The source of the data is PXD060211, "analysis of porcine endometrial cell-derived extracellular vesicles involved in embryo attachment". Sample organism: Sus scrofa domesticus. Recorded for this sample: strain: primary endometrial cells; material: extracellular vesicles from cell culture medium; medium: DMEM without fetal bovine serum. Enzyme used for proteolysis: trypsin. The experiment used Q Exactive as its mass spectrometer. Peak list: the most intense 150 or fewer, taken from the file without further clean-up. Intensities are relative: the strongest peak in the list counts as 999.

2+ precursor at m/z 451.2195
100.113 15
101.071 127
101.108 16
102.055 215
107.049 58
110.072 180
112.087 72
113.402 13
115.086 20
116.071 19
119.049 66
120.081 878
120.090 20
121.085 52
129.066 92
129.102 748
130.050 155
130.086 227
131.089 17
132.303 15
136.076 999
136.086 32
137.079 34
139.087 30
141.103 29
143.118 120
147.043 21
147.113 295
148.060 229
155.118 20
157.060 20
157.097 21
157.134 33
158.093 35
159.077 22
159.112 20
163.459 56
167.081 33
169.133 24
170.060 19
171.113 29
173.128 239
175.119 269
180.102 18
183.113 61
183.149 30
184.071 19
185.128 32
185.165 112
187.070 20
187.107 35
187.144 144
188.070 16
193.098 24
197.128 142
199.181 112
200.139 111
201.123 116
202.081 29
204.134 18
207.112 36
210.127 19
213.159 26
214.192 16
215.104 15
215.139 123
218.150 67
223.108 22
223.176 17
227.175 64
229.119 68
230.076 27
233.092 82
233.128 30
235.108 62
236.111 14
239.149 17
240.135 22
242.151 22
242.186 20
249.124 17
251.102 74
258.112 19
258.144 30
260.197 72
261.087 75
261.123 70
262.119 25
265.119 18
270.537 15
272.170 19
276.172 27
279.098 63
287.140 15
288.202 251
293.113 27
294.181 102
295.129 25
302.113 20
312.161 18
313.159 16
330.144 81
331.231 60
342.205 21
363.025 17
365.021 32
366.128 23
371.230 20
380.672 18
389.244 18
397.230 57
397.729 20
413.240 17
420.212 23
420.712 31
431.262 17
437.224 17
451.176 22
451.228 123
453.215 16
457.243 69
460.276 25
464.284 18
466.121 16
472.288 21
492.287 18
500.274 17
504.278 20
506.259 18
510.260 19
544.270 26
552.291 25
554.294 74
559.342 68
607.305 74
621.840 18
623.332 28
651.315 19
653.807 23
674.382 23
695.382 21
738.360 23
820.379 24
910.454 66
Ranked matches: {"KLSYDFE": "75%", "something else": "25%"}
Measured neutral mass: 900.424 Da
Fragment ions:
y1 148.060
y2 295.129
b2 242.186
b4 492.287
b5 607.305
y1-18 130.050
a1 101.108
a2 214.192
a4 464.284
int(SYD) 366.128
Imm-E 102.055
Imm-F 120.081
Imm-Y 136.076
Imm-F M+1 121.085
Imm-Y M+1 137.079